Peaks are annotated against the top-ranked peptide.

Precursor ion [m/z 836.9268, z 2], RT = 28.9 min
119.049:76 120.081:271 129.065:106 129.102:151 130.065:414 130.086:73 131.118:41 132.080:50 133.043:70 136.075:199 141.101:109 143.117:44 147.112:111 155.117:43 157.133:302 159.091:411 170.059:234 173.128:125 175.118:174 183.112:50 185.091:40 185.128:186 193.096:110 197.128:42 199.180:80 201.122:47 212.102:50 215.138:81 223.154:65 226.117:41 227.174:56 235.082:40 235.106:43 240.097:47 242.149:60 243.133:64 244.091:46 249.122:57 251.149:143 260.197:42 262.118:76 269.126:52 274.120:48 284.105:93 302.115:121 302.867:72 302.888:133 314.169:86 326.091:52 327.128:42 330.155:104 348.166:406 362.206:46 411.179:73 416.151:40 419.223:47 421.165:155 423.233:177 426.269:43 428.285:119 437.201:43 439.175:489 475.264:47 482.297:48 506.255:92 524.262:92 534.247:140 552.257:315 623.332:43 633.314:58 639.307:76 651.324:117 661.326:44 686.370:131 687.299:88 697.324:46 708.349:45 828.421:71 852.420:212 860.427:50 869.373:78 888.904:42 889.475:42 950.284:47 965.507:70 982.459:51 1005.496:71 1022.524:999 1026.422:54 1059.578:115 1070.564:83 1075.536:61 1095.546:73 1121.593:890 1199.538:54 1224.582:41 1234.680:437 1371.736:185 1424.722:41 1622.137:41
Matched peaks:
| m/z | ion |
|---|---|
| 175.118 | y_1 +R |
| 423.233 | y_3 +FT |
| 639.307 | y_5 +TD |
| 852.420 | y_7 +NV |
| 965.507 | y_8 +I |
| 1022.524 | y_9 +G |
| 1121.593 | y_10 +V |
| 1234.680 | y_11 +L |
| 1371.736 | y_12 +H |
| 686.370 | y_12++ |
| 302.115 | b_2 +[Acetyl]-VC[Carbamidomethyl] |
| 439.175 | b_3 +H |
| 552.257 | b_4 +L |
| 651.324 | b_5 +V |
| 708.349 | b_6 +G |
| 1005.496 | y_9-NH3 |
| 284.105 | b_2-H2O |
| 421.165 | b_3-H2O |
| 534.247 | b_4-H2O |
| 633.314 | b_5-H2O |
| 274.120 | a_2 |
| 411.179 | a_3 |
| 524.262 | a_4 |
| 623.332 | a_5 |
| 173.128 | internal VT-CO |
| 183.112 | internal VT-H2O |
| 201.122 | internal VT |
| 223.154 | internal HL-CO |
| 249.122 | internal FT |
| 251.149 | internal HL |
| 120.081 | imm. F |
| 133.043 | imm. C(cam) |
Top hit: [Acetyl]-VC[Carbamidomethyl]HLVGINVTDFTR
Assignment confidence: moderate
Observed mass: 1671.839 Da

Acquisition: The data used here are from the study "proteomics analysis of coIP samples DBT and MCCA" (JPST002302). Species: Mus musculus. The sample: genotype: wild type; treatment: anti-MCCA antibody pull-down. Proteolytic enzyme: trypsin. The instrument in this experiment was Q Exactive; ions were fragmented by HCD.